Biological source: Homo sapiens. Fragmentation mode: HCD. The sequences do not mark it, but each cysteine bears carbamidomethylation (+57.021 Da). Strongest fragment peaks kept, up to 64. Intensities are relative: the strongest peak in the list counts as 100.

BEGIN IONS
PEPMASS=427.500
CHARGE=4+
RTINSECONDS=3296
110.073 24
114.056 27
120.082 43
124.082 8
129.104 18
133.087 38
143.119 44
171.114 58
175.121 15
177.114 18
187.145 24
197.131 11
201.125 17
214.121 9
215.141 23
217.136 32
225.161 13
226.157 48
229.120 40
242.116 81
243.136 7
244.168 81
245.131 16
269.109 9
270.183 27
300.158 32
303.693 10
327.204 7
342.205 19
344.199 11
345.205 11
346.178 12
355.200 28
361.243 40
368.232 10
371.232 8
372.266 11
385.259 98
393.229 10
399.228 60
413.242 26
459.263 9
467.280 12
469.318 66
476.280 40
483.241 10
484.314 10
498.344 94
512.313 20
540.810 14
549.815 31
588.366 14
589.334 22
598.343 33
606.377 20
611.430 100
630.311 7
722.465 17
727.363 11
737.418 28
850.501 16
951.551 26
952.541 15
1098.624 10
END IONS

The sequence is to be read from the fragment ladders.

Precursor (4+) at m/z 427.500: neutral mass 1705.971 Da.

From a start of water plus a proton (19.018), the y ions read from the C-terminal end:
y2 244.168: +225.150 = tentatively K + P, order unknown
y3 372.266: +128.098 = K
y4 469.318: +97.052 = P
y5 606.377: +137.059 = H
y6 737.418: +131.041 = M
y7 850.501: +113.083 = L/I
y8 951.551: +101.050 = T
y9 1098.624: +147.073 = F
Whole peptide (MH+) minus the last y ion: 608.35 = a gap (residues unknown)

b ions in order from the N-terminus, measured from a proton (1.007):
b2 171.114: +170.107 = tentatively A + V, or G + L/I, order unknown
b3 270.183: +99.069 = V
b4 399.228: +129.045 = E
b5 512.313: +113.085 = L/I

b 512.313 plus y 1098.624 differs from the neutral mass plus two protons by 97.05 = P

What the steps support is [170.107 Da]VELPFTLMHPK[225.150 Da]; they leave the rest open. Leu and Ile weigh the same, so both are written L.

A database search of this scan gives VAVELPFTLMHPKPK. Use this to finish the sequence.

The gap of 170.107 is VA, calculated 170.106.
The gap of 225.150 is PK, calculated 225.148.
The whole peptide comes to 1705.959 Da, against 1705.971 measured.

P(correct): 99%
Peak assignments:
244.17: y2
372.27: y3
469.32: y4
606.38: y5
303.69: y5²⁺
737.42: y6
850.50: y7
951.55: y8
476.28: y8²⁺
1098.62: y9
549.82: y9²⁺
598.34: y10²⁺
171.11: b2
270.18: b3
399.23: b4
512.31: b5
129.10: y1-H2O
226.16: y2-H2O
467.28: y8-H2O²⁺
540.81: y9-H2O²⁺
589.33: y10-H2O²⁺
143.12: a2
371.23: a4
484.31: a5
187.15: int. TL-CO
197.13: int. TL-H2O
201.13: int. VE-CO
215.14: int. TL
217.14: int. PF-CO
229.12: int. VE
243.14: int. EL
245.13: int. PF
269.11: int. MH
300.16: int. AVE
342.21: int. VEL
346.18: int. PFT
413.24: int. AVEL
459.26: int. LPFT
483.24: int. TLMH
727.36: int. PFTLMH
110.07: immonium H
120.08: immonium F